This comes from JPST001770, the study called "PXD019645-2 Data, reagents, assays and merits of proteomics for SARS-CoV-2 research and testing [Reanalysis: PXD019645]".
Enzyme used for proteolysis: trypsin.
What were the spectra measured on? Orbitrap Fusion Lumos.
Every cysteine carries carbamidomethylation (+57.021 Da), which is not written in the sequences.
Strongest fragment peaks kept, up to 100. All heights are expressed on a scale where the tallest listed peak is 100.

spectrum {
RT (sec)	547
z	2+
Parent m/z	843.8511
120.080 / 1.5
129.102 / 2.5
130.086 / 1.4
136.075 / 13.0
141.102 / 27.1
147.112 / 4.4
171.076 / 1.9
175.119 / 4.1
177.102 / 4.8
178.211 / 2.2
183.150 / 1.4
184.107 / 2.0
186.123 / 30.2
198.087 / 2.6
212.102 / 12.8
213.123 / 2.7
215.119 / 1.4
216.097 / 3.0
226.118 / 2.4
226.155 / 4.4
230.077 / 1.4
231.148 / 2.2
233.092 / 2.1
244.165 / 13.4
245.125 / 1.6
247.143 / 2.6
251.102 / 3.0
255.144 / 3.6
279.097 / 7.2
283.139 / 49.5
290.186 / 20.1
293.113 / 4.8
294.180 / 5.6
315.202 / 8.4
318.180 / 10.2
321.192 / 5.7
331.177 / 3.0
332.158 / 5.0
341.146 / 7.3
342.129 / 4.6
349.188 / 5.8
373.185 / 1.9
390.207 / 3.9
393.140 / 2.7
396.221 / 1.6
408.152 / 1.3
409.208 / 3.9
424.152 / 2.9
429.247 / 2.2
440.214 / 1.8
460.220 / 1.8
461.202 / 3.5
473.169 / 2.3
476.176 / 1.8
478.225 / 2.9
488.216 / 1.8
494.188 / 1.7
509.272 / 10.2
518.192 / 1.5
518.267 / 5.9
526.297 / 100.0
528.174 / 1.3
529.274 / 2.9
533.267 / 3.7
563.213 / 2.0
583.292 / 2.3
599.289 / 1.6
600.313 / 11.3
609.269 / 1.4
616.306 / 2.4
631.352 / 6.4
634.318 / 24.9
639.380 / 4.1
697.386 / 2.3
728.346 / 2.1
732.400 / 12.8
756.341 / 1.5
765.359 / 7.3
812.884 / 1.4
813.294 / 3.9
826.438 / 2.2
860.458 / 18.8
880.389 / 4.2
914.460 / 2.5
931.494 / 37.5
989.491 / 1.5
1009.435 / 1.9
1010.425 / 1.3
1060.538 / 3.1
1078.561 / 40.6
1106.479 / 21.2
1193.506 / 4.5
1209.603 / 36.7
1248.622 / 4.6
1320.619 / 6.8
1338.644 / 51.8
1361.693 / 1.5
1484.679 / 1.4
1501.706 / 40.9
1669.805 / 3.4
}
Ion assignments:
ion	m/z
y1	147.11
y2	294.18
y3	409.21
y5	634.32
y6	765.36
y7	880.39
y8	1009.44
y9	1106.48
y10	1193.51
b2	279.10
b3	393.14
b4	494.19
y1-H2O	129.10
y1-NH3	130.09
y5-H2O	616.31
b4-H2O	476.18
b5-H2O	563.21
a2	251.10
F immonium	120.08
Y immonium	136.08
Best candidate: YDNTSPEDMPQDFK (highly likely, 90%)
PTMs: none
Elemental formula: C72H103N17O28S
Mass error: -0.2 ppm
Explained intensity: 14%
Bonds covered: 11 of 13
Observed mass: 1685.688 Da